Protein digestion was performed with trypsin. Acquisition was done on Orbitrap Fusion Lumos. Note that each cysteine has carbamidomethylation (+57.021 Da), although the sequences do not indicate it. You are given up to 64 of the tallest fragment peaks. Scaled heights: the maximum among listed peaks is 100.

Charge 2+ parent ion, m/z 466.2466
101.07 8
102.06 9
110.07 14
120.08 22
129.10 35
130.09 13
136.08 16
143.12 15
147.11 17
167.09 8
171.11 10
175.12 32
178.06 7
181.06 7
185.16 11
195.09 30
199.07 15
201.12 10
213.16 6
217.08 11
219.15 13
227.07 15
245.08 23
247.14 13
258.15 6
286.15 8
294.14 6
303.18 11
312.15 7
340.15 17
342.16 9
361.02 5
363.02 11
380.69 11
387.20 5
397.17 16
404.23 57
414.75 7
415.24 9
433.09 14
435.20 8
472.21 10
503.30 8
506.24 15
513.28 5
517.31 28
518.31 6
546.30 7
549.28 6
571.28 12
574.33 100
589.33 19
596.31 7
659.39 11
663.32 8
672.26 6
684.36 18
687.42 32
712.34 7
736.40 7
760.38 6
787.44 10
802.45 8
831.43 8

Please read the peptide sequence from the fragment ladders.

The uncharged mass of the precursor at m/z 466.2466 (2+) is 930.479 Da.

The y ions, taken from the C-terminus, build up from water plus a proton (19.018):
y1 175.12: +156.10 = R
y2 303.18: +128.06 = Q
y3 404.23: +101.05 = T
y4 517.31: +113.08 = L/I
y5 574.33: +57.02 = G
y6 687.42: +113.09 = L/I
y7 802.45: +115.03 = D
Last y ion to whole peptide (MH+): 129.04 = E

The spectrum is assigned to EDLGLTQR, calculated mass 930.477 Da. Telling L from I takes more than these masses.

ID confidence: 99%
Fragment matches: [(175.12, "y1+"), (303.18, "y2+"), (404.23, "y3+"), (517.31, "y4+"), (574.33, "y5+"), (687.42, "y6+"), (802.45, "y7+"), (245.08, "b2+"), (387.20, "y3-NH3+"), (227.07, "b2-H2O+"), (340.15, "b3-H2O+"), (397.17, "b4-H2O+"), (102.06, "a1+"), (217.08, "a2+"), (143.12, "internal LG-CO"), (171.11, "internal LG"), (101.07, "immonium Q")]